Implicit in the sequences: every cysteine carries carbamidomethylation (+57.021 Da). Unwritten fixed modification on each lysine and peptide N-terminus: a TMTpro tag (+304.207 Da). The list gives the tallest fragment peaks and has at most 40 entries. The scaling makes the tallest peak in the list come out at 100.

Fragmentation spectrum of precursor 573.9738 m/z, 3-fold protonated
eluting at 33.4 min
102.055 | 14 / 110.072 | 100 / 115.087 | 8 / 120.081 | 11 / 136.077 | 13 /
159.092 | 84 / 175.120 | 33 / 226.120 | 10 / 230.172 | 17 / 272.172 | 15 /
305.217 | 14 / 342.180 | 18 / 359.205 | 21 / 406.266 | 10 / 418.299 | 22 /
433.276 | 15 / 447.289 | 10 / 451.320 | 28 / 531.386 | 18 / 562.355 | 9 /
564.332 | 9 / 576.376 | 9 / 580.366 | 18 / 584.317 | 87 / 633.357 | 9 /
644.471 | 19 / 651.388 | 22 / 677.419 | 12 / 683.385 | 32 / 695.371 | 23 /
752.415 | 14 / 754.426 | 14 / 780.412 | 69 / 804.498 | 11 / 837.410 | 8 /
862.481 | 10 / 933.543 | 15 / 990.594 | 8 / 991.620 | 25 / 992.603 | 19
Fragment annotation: 175.120 is y1 +R | 359.205 is y3 +PS | 584.317 is y5 +PQ | 683.385 is y6 +V | 754.426 is y7 +A | 406.266 is b1 +T | 564.332 is b3 +GT | 780.412 is b5 +SE | 342.180 is y3-NH3 | 633.357 is b4-H2O | 752.415 is a5 | 226.120 is internal-PQ | 102.055 is imm. E | 159.092 is imm. W | 305.217 is intact tag
Putative peptide: TGTSEWAVPQPSR (firm, 99%)
Modifications: only the fixed ones | Chemical formula: C69[13C]7H119N19[15N]2O24 | Theoretical neutral mass: 1718.8912 Da | Precursor mass error: +4.8 ppm | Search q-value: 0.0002 | Order not fixed by the main ion series: G2-T3, S4-E5, P9-Q10, P11-S12

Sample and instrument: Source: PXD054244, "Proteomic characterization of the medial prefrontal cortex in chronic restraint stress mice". Species: Mus musculus. Sample conditions: material: medial prefrontal cortex. Digestion was done with trypsin. Tandem mass spectra were obtained on Orbitrap Fusion Lumos.